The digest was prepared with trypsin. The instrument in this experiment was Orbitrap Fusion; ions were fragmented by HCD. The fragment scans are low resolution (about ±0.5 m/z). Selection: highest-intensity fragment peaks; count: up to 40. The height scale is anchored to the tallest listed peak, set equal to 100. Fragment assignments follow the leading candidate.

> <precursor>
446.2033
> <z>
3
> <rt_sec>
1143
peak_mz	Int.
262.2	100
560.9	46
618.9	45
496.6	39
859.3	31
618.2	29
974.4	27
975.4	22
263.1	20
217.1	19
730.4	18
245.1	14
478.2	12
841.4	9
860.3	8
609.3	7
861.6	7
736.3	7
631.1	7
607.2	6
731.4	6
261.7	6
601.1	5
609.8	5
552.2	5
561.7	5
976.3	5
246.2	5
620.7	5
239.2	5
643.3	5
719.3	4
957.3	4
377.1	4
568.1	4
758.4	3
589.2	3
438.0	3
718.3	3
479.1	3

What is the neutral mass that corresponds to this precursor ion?
The expression (m/z − 1.00728) × 3 evaluates to 1335.588 Da.

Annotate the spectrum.
262.2 y2, 560.9 y9^2+, 496.6 y8^2+, 859.3 b7, 618.2 y10^2+, 974.4 y8-17, 217.1 b2, 730.4 b6, 245.1 y2-17, 478.2 y4, 841.4 b7-18, 860.3 b7 isotope, 609.3 y10-18^2+, 736.3 y6, 607.2 y5, 731.4 b6 isotope, 601.1 b5, 719.3 y6-17, 377.1 y3, 589.2 y5-18, 718.3 y6-18, 479.1 y4 isotope

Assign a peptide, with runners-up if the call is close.
TDEVREETDSR, very high

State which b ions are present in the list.
b2, b5, b6 and b7.